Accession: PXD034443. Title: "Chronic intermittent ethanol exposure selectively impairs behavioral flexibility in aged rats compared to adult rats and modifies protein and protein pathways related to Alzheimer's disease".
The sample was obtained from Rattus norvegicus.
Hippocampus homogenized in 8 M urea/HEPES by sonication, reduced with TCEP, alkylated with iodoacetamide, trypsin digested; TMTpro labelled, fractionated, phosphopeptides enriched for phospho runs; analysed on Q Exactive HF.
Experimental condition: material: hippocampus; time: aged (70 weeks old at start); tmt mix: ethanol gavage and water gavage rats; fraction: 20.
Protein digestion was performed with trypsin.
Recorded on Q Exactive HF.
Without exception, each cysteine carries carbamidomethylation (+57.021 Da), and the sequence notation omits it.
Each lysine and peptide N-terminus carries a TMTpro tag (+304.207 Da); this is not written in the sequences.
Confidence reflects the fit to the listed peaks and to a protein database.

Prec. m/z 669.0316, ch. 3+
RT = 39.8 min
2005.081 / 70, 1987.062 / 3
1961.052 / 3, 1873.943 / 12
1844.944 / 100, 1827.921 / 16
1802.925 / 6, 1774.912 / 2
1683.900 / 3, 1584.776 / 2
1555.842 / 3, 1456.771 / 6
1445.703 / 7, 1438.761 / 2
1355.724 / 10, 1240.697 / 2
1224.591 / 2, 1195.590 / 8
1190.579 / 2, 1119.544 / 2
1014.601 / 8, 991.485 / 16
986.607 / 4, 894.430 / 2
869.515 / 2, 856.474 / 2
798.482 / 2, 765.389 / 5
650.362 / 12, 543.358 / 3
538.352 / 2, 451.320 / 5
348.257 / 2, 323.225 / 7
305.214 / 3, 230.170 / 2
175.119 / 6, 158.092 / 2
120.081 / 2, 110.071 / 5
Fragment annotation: y1 at 175.119, y5 at 650.362, y6 at 765.389, y7 at 894.430, y8 at 991.485, y9 at 1119.544, y10 at 1190.579, y13 at 1445.703, b7 at 1014.601, b9 at 1240.697, b10 at 1355.724, b11 at 1456.771, b12 at 1555.842, b13 at 1683.900, y1-NH3 at 158.092, y14-NH3 at 1584.776, b2-NH3 at 543.358, b5-NH3 at 798.482, b6-NH3 at 869.515, b11-H2O at 1438.761, a7 at 986.607, prec at 2005.081, immonium F at 120.081, cleaved tag at 305.214
Candidate: VRPGTAQPEDTVQFR
Confidence: 99%
Mods: only the fixed ones; Formula: C81[13C]7H142N24[15N]2O27; Precursor error: +0.8 ppm; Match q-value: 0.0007; From protein: Large ribosomal subunit protein uL23m (Mrpl23, Q63750); Location: 29-43; Species: Rattus norvegicus; Residues whose order the peaks leave open: V1-R2, P3-T5